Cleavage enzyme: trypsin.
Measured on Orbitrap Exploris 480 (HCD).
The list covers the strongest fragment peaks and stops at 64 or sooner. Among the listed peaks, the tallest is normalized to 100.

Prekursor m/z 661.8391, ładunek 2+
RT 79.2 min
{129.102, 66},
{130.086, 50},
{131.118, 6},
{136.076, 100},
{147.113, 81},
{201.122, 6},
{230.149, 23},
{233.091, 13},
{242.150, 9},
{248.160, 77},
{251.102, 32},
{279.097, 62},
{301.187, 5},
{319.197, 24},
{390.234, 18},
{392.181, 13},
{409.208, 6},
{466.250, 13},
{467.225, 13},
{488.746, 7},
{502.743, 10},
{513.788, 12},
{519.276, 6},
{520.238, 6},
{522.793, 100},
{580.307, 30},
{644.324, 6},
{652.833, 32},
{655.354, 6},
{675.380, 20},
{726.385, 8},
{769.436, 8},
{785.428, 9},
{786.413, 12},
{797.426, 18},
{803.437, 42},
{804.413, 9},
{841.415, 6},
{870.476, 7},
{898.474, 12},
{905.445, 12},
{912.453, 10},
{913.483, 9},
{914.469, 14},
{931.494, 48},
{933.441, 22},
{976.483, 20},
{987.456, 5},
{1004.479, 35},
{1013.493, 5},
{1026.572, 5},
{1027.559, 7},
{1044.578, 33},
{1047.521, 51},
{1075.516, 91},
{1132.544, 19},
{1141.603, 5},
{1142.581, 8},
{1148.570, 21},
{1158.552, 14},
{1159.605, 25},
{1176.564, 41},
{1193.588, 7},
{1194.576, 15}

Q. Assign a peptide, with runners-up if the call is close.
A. YDLQQREAATK [99%]

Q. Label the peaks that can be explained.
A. {"129.102": "y1-H2O", "130.086": "y1-NH3", "136.076": "immonium Y", "147.113": "y1", "230.149": "y2-H2O", "242.150": "internal LQ", "248.160": "y2", "251.102": "a2", "279.097": "b2", "301.187": "y3-H2O", "319.197": "y3", "390.234": "y4", "392.181": "b3", "466.250": "y8++", "467.225": "b7++", "502.743": "b8++", "513.788": "y9-H2O++", "519.276": "y5", "520.238": "b4", "522.793": "y9++", "580.307": "y10++", "652.833": "p-H2O++", "675.380": "y6", "785.428": "y7-H2O", "786.413": "y7-NH3", "803.437": "y7", "905.445": "a7", "913.483": "y8-H2O", "914.469": "y8-NH3", "931.494": "y8", "933.441": "b7", "976.483": "a8", "987.456": "b8-NH3", "1004.479": "b8", "1026.572": "y9-H2O", "1027.559": "y9-NH3", "1044.578": "y9", "1047.521": "a9", "1075.516": "b9", "1141.603": "y10-H2O", "1142.581": "y10-NH3", "1148.570": "a10", "1158.552": "b10-H2O", "1159.605": "y10", "1176.564": "b10"}